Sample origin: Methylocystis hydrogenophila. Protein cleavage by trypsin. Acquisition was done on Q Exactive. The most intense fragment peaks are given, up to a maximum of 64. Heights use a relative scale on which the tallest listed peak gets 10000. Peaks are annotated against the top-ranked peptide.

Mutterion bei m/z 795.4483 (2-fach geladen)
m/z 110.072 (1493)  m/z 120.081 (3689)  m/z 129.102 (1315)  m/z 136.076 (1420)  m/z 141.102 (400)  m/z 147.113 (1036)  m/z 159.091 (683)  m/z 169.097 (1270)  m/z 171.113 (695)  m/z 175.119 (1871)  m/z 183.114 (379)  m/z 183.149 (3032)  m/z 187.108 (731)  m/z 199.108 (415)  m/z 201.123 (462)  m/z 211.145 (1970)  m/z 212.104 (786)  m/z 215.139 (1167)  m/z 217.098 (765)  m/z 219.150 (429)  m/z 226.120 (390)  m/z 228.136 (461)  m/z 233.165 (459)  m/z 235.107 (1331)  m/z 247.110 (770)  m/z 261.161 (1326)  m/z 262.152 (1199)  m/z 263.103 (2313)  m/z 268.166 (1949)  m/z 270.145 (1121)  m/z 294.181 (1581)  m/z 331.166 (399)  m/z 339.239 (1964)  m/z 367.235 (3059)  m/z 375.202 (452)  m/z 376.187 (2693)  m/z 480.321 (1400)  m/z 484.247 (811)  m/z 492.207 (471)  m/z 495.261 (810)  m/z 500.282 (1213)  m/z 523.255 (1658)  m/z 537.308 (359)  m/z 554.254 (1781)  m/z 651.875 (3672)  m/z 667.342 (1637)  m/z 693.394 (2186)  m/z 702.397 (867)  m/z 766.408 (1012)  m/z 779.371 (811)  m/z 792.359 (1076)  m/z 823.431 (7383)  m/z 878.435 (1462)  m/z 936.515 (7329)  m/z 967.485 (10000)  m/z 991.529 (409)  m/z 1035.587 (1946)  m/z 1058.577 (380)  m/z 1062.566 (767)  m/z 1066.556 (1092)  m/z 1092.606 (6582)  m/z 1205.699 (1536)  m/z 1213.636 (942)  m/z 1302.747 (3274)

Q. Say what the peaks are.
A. imm. Y 136.076, b2-H2O 169.097, internal LG 171.113, y1 175.119, internal PL-CO 183.149, b2 187.108, internal TP 199.108, internal PL 211.145, y2 262.152, internal PLG 268.166, b3-H2O 270.145, internal PLGV 367.235, internal PLGVI 480.321, b6-H2O 537.308, y4 554.254, y12++ 651.875, y5 667.342, y13-H2O++ 693.394, y13++ 702.397, y6 766.408, y7 823.431, y8 936.515, y9 1035.587, y10 1092.606, y11 1205.699, y12 1302.747

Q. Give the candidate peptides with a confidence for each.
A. VSTPLGVIGVIYESR, near certain, 99%

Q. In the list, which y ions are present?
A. y1, y2, y4, y5, y6, y7, y8, y9, y10, y11, y12 and y13.

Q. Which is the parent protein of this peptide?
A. Gamma-glutamyl phosphate reductase (proA, A0ABX6EKN1, Methylocystis rosea), residues 128 to 142.